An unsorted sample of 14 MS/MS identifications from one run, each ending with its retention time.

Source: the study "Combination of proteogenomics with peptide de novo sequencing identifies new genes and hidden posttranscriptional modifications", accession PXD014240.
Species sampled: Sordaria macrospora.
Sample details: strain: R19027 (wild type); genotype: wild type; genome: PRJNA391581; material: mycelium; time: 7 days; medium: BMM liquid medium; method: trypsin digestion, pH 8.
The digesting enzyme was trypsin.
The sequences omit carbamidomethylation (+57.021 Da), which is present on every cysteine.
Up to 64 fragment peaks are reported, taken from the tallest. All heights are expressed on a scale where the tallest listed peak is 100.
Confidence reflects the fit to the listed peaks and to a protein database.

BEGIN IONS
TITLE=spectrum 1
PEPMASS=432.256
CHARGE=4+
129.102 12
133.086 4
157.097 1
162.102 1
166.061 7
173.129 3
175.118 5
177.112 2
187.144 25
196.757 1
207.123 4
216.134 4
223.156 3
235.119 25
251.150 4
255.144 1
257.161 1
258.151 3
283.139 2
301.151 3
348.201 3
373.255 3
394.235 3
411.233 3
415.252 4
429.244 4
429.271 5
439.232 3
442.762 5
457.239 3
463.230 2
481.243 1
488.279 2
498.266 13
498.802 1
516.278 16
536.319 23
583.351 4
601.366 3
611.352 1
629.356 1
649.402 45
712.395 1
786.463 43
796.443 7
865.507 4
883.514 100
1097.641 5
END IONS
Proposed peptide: SKGVGSITLPHLYVVR
Certainty: 99%
What each peak is:
129.102 internal GV-28
157.097 internal GV
175.118 y1
207.123 internal PH-28
216.134 b2
223.156 internal HL-28
235.119 internal PH
251.150 internal HL
255.144 b3-18
257.161 y2-17
301.151 internal GVGS
348.201 internal LPH
373.255 y3
411.233 b5-18
415.252 internal SITL
429.244 b5
488.279 a6
498.266 b6-18
498.802 y8^2+
516.278 b6
536.319 y4
601.366 a7
611.352 b7-18
629.356 b7
649.402 y5
712.395 b8-18
786.463 y6
883.514 y7
1097.641 y9
RT: 50.1 min

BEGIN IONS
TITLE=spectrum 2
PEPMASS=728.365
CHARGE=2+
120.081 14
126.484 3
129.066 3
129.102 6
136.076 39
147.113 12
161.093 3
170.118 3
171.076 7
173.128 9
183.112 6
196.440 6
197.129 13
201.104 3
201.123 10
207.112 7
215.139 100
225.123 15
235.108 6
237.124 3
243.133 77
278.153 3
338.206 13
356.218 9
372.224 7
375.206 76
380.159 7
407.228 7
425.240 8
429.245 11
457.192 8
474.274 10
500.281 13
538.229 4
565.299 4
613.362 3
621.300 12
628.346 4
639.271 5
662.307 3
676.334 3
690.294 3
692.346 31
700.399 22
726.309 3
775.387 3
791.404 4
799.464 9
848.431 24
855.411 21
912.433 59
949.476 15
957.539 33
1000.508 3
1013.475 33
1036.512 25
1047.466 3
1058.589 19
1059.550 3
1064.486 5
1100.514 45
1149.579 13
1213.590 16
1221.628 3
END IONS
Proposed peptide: EILSTGYAM[Oxidation]VPMK
Certainty: 99%
What each peak is:
129.102 y1-18
136.076 imm(Y)
147.113 y1
173.128 internal LS-28
183.112 internal LS-18
197.129 internal VP
201.123 internal LS
215.139 a2
225.123 b2-18
243.133 b2
278.153 y2
338.206 b3-18
356.218 b3
375.206 y3
425.240 b4-18
474.274 y4
628.346 y6-64
692.346 y6
848.431 y8-64
855.411 y7
912.433 y8
949.476 y9-64
1013.475 y9
1036.512 y10-64
1100.514 y10
1213.590 y11
Looks chimeric with: FSYTGTVSLAGPAGK, charge 2, m/z 728.38; its peaks: b2 235.108, y4 372.224, y5 429.245, y6 500.281, y7 613.362, y8 700.399, y9 799.464, y11 957.539, y12 1058.589
RT: 50.8 min

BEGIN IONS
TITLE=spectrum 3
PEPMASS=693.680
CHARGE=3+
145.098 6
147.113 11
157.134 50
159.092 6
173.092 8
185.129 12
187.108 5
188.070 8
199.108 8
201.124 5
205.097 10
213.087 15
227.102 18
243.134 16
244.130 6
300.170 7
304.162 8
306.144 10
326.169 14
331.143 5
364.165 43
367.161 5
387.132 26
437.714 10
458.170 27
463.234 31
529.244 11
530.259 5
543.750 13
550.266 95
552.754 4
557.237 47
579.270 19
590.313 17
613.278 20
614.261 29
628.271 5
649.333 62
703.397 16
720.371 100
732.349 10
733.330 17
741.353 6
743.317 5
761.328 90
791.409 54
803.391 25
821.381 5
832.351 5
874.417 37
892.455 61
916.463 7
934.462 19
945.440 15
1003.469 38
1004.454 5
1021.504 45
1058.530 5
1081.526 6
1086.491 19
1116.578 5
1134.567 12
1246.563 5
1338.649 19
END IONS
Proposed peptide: AIPECAVGFIETAAVSVGCK
Certainty: 99%
What each peak is:
145.098 internal TA-28
147.113 y1
157.134 a2
173.092 internal TA
185.129 b2
187.108 internal VS
199.108 internal PE-28
205.097 internal GF
227.102 internal PE
243.134 internal IE
244.130 internal TAA
331.143 internal CAV
364.165 y3
387.132 internal PEC
458.170 internal PECA
463.234 y4
550.266 y5
557.237 internal PECAV
614.261 internal PECAVG
649.333 y6
720.371 y7
741.353 b7
791.409 y8
892.455 y9
1021.504 y10
1058.530 b10
1116.578 y11-18
RT: 85.2 min

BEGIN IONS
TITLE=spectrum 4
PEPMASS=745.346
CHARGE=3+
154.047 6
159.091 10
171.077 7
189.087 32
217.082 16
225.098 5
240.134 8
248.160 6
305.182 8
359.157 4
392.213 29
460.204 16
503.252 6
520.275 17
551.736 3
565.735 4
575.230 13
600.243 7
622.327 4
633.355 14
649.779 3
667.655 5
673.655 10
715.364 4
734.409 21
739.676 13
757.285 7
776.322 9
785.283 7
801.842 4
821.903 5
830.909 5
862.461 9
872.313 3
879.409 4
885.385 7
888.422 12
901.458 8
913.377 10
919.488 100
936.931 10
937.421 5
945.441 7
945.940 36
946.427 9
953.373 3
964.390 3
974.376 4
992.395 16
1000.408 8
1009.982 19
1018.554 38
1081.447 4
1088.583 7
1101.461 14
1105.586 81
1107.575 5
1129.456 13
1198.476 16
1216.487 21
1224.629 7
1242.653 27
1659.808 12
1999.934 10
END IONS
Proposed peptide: SEKDDGSSWHSVGQTLQSGTK
Certainty: 99%
What each peak is:
159.091 imm(W)
189.087 a2
217.082 b2
225.098 internal HS
248.160 y2
305.182 y3
359.157 internal KDD
392.213 y4
460.204 b4
503.252 y5-17
520.275 y5
575.230 b5
633.355 y6
734.409 y7
739.676 prec-17^3+
821.903 y16-17^2+
862.461 y8
879.409 y17-17^2+
919.488 y9
936.931 y18-17^2+
945.441 y18^2+
974.376 b9-18
992.395 b9
1018.554 y10
1101.461 a10
1105.586 y11
1129.456 b10
1198.476 b11-18
1216.487 b11
1224.629 y12-18
1242.653 y12
1659.808 y16
1999.934 y19-18
RT: 24.5 min

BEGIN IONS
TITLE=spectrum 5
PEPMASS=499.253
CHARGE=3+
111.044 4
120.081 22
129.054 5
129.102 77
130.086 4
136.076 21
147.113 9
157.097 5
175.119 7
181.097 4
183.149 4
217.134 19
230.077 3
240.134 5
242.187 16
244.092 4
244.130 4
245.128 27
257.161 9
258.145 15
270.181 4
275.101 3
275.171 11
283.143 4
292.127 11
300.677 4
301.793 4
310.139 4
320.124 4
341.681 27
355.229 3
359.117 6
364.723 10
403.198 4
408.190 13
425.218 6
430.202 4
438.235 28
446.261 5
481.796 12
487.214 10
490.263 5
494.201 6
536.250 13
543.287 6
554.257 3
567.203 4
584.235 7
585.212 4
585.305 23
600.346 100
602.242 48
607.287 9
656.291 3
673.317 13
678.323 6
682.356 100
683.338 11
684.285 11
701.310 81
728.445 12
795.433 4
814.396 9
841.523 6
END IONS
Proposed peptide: KDNEDVLPFYQK
Certainty: 99%
What each peak is:
120.081 imm(F)
129.102 y1-18
130.086 y1-17
136.076 imm(Y)
147.113 y1
217.134 internal PF-28
230.077 internal DN
244.092 internal NE
244.130 b2
245.128 internal PF
257.161 y2-18
258.145 y2-17
275.171 y2
292.127 internal YQ
341.681 y5^2+
359.117 internal DNE
408.190 internal PFY
438.235 y3
487.214 b4
536.250 internal PFYQ
584.235 b5-18
585.212 b5-17
585.305 y4
602.242 b5
673.317 a6
682.356 y5
684.285 b6-17
701.310 b6
795.433 y6
814.396 b7
Looks chimeric with: GDFALDM[Oxidation]GR, charge 2, m/z 499.22; its peaks: y1 175.119, b3 320.124, y4 494.201, y5 607.287, y6 678.323
RT: 40.6 min

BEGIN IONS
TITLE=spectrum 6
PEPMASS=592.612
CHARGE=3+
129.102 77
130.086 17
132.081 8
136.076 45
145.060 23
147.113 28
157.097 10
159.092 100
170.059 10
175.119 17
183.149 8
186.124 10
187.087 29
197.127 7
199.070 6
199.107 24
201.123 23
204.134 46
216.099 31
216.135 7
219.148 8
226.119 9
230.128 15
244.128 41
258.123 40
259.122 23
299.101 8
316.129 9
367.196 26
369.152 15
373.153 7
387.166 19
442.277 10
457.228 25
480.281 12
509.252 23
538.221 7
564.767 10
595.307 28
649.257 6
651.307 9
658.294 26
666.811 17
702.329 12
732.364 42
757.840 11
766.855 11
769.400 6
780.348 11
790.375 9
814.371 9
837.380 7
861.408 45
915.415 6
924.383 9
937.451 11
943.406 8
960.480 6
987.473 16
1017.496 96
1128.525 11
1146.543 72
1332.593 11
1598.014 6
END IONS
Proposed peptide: SGVEAWEGVEHDLYGK
Certainty: 99%
What each peak is:
129.102 y1-18
130.086 y1-17
136.076 imm(Y)
145.060 b2
147.113 y1
157.097 internal GV
159.092 imm(W)
186.124 y2-18
204.134 y2
216.135 a3
226.119 b3-18
230.128 internal AW-28
244.128 b3
258.123 internal AW
316.129 internal WE
367.196 y3
369.152 internal EAW-18
373.153 internal WEG
387.166 internal EAW
480.281 y4
509.252 y9^2+
564.767 y10-18^2+
595.307 y5
658.294 y11-17^2+
666.811 y11^2+
702.329 y12^2+
732.364 y6
757.840 y13-18^2+
766.855 y13^2+
861.408 y7
915.415 b9
960.480 y8
1017.496 y9
1128.525 y10-18
1146.543 y10
RT: 53.8 min

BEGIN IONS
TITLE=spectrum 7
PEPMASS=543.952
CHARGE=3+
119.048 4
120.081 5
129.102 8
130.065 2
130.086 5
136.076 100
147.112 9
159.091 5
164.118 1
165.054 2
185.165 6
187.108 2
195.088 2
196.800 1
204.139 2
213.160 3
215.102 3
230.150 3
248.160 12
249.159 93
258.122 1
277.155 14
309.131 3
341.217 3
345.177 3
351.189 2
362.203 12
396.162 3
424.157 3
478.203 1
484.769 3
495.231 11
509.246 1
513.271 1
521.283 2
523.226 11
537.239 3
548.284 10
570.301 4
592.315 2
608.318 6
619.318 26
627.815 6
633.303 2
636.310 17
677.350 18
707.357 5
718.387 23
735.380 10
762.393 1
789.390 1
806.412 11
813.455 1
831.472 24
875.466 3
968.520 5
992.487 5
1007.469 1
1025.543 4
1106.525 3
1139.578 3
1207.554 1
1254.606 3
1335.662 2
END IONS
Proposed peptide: YIVDNGHLVAWNTK
Certainty: 99%
What each peak is:
129.102 y1-18
130.086 y1-17
136.076 imm(Y)
147.112 y1
159.091 imm(W)
185.165 internal IV-28
187.108 internal VD-28
195.088 internal GH
213.160 internal IV
215.102 internal VD
230.150 y2-18
248.160 y2
249.159 a2
258.122 internal AW
277.155 b2
309.131 internal NGH
345.177 y3-17
362.203 y3
424.157 internal DNGH
484.769 y8^2+
548.284 y4
570.301 y10^2+
619.318 y5
627.815 y11^2+
677.350 y12^2+
718.387 y6
813.455 y7-18
831.472 y7
968.520 y8
1025.543 y9
RT: 45.7 min

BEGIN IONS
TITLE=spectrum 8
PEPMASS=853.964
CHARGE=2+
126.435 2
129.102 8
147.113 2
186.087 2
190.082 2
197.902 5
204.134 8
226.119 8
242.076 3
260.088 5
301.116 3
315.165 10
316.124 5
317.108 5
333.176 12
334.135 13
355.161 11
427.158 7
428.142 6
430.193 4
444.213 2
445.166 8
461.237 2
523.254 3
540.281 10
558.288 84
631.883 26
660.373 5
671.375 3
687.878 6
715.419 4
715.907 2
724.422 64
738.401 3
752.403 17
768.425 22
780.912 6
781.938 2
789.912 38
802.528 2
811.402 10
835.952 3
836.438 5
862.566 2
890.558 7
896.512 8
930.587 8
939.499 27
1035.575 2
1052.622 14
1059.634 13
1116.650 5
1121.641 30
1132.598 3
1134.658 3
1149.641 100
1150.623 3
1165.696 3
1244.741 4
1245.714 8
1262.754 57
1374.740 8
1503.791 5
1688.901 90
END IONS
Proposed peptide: GSDGQPIRKPLPQEGK
Certainty: 99%
What each peak is:
129.102 y1-18
147.113 y1
186.087 internal GQ
204.134 y2
226.119 internal QP
242.076 b3-18
260.088 b3
301.116 internal DGQ
315.165 y3-18
317.108 b4
333.176 y3
355.161 internal PQE
427.158 b5-18
428.142 b5-17
444.213 y4-17
445.166 b5
461.237 y4
540.281 y5-18
558.288 y5
631.883 y11^2+
671.375 y6
687.878 b13^2+
715.419 y13-18^2+
715.907 y13-17^2+
724.422 y13^2+
752.403 b14^2+
768.425 y7
780.912 b15^2+
781.938 y14^2+
811.402 b8
896.512 y8
939.499 b9
1052.622 y9
1121.641 a11
1132.598 b11-17
1149.641 b11
1165.696 y10
1244.741 y11-18
1245.714 y11-17
1262.754 y11
1374.740 b13
1503.791 b14
RT: 8.7 min

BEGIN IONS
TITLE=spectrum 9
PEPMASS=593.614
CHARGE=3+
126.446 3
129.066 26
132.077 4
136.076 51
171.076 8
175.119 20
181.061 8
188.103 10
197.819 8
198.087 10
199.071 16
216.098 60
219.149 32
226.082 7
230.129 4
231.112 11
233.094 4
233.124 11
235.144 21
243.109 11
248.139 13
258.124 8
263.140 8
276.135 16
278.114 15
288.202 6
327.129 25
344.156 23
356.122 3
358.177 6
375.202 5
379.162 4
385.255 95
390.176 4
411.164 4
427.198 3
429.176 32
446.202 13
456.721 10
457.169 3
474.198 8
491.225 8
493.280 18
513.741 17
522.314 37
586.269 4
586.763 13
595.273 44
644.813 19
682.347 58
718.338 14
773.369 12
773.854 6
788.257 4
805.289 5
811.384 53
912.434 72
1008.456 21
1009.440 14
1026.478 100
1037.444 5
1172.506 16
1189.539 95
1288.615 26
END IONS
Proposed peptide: TNQFVYNTECHPLR
Certainty: 99%
What each peak is:
136.076 imm(Y)
175.119 y1
188.103 a2
198.087 b2-18
199.071 b2-17
216.098 b2
235.144 internal VY-28
243.109 internal NQ
248.139 internal QF-28
263.140 internal VY
276.135 internal QF
278.114 internal YN
288.202 y2
327.129 b3-17
344.156 b3
375.202 internal QFV
379.162 internal YNT
385.255 y3
390.176 internal NQF
456.721 y7^2+
474.198 b4-17
491.225 b4
513.741 y8^2+
522.314 y4
586.269 y9-18^2+
586.763 y9-17^2+
595.273 y9^2+
644.813 y10^2+
682.347 y5
718.338 y11^2+
773.369 y12-18^2+
773.854 y12-17^2+
811.384 y6
912.434 y7
1008.456 y8-18
1026.478 y8
1172.506 y9-17
1189.539 y9
1288.615 y10
RT: 30.4 min

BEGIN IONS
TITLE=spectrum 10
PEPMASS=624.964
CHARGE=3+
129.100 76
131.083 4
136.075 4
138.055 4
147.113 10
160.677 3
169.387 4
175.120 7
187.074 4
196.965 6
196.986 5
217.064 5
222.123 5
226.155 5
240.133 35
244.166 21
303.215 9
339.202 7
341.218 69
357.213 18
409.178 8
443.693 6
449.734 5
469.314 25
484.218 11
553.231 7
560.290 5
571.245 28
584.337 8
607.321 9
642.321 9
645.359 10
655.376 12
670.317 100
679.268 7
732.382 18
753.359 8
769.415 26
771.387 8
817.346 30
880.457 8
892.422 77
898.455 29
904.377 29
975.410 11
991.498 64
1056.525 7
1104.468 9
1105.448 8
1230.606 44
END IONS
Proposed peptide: [Gln->pyro-Glu]-QRTDSVM[Oxidation]SAENADKPPK
Certainty: 99%
What each peak is:
129.100 y1-18
147.113 y1
226.155 y2-18
244.166 y2
341.218 y3
409.178 b7^2+
443.693 b8-18^2+
449.734 y8^2+
469.314 y4
484.218 b4
553.231 b5-18
571.245 b5
584.337 y5
642.321 a6
655.376 y6
670.317 b6
769.415 y7
817.346 b7
880.457 y8-18
898.455 y8
904.377 b8
975.410 b9
1056.525 y10
1104.468 b10
RT: 13.1 min

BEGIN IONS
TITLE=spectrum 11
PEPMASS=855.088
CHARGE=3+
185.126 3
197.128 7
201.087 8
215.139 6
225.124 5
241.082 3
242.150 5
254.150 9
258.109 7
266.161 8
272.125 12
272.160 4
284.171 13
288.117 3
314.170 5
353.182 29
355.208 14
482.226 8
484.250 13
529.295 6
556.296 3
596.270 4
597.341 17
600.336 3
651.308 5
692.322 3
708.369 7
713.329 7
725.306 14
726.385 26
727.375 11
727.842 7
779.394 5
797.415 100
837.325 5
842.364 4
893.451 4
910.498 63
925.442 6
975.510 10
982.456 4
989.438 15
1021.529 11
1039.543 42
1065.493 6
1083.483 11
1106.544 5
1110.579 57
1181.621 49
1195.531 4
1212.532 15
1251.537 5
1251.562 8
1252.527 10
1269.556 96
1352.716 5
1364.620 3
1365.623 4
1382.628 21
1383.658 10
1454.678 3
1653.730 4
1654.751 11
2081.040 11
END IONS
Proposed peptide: [Gln->pyro-Glu]-QLQENEEKTEGIAAEIAELEAHK
Certainty: 99%
What each peak is:
197.128 a2
201.087 internal AE
225.124 b2
242.150 internal LQ
258.109 internal QE
266.161 y2-18
272.125 internal AAE
284.171 y2
288.117 internal TEG
314.170 internal AEI
353.182 b3
355.208 y3
482.226 b4
484.250 y4
596.270 b5
597.341 y5
708.369 y6-18
725.306 b6
726.385 y6
779.394 y7-18
797.415 y7
837.325 b7-17
910.498 y8
975.510 y18-18^2+
982.456 b8
1021.529 y9-18
1039.543 y9
1065.493 b9-18
1083.483 b9
1110.579 y10
1181.621 y11
1195.531 b10-17
1212.532 b10
1251.537 b11-18
1252.527 b11-17
1269.556 b11
1364.620 b12-18
1365.623 b12-17
1382.628 b12
1653.730 b15
RT: 73.0 min

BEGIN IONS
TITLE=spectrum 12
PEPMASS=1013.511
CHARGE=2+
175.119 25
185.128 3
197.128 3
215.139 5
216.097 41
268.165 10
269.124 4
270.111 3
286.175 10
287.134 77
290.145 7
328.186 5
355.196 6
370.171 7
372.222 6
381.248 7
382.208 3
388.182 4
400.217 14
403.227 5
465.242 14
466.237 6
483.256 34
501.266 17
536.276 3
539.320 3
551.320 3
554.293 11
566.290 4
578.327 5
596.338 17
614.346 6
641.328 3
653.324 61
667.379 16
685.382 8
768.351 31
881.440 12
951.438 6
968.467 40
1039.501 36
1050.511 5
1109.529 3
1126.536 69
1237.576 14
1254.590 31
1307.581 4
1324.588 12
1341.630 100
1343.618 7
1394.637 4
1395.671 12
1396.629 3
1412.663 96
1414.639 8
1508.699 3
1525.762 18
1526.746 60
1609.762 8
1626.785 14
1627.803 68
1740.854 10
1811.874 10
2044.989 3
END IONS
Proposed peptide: SQALTLASQSASIDSYLDR
Certainty: 99%
What each peak is:
175.119 y1
185.128 internal AL
197.128 internal LT-18
215.139 internal LT
216.097 b2
268.165 internal ALT-18
269.124 b3-18
270.111 b3-17
286.175 internal ALT
287.134 b3
290.145 y2
372.222 a4
382.208 b4-18
400.217 b4
403.227 y3
483.256 b5-18
501.266 b5
566.290 y4
596.338 b6-18
614.346 b6
653.324 y5
667.379 b7-18
685.382 b7
768.351 y6
881.440 y7
951.438 y8-17
968.467 y8
1039.501 y9
1126.536 y10
1237.576 y11-17
1254.590 y11
1324.588 y12-17
1341.630 y12
1394.637 y13-18
1412.663 y13
1525.762 y14
1609.762 y15-17
1626.785 y15
RT: 66.2 min

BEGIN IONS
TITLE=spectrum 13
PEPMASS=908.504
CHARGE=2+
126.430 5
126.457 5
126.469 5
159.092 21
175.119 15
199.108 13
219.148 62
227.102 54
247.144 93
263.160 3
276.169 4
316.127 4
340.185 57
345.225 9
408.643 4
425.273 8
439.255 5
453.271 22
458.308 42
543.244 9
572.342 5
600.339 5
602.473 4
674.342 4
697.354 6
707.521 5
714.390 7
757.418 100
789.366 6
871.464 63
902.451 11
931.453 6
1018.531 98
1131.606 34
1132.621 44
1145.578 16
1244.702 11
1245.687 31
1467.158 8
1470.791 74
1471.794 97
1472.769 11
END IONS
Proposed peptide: FVVPELLFNPSDIGIR
Certainty: 99%
What each peak is:
175.119 y1
199.108 internal PE-28
219.148 a2
227.102 internal PE
247.144 b2
340.185 internal PEL
345.225 y3
439.255 internal VPEL
453.271 internal PELL
458.308 y4
600.339 internal PELLF
757.418 y7
871.464 y8
1018.531 y9
1131.606 y10
1244.702 y11
1470.791 y13
1471.794 b13
RT: 104.3 min

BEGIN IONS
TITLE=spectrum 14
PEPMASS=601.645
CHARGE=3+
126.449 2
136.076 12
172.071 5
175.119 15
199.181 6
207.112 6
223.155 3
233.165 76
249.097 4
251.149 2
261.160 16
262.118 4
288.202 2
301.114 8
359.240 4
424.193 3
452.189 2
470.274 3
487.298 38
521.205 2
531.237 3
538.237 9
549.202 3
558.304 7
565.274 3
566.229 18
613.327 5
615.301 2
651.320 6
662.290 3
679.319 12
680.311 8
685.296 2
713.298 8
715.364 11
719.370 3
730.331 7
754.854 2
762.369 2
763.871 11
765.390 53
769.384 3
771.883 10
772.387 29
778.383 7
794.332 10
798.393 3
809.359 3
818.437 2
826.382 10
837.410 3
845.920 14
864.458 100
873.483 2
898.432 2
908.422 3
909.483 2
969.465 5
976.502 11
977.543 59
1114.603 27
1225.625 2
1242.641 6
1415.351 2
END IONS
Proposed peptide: LFNGEQHIVYDQALR
Certainty: 99%
What each peak is:
136.076 imm(Y)
172.071 internal NG
175.119 y1
223.155 internal HI-28
233.165 a2
251.149 internal HI
261.160 b2
262.118 internal FN
288.202 y2
301.114 internal NGE
359.240 y3
452.189 internal GEQH
470.274 y4-17
487.298 y4
765.390 y6
771.883 y13^2+
798.393 a7
809.359 b7-17
826.382 b7
864.458 y7
977.543 y8
1114.603 y9
1225.625 y10-17
RT: 45.5 min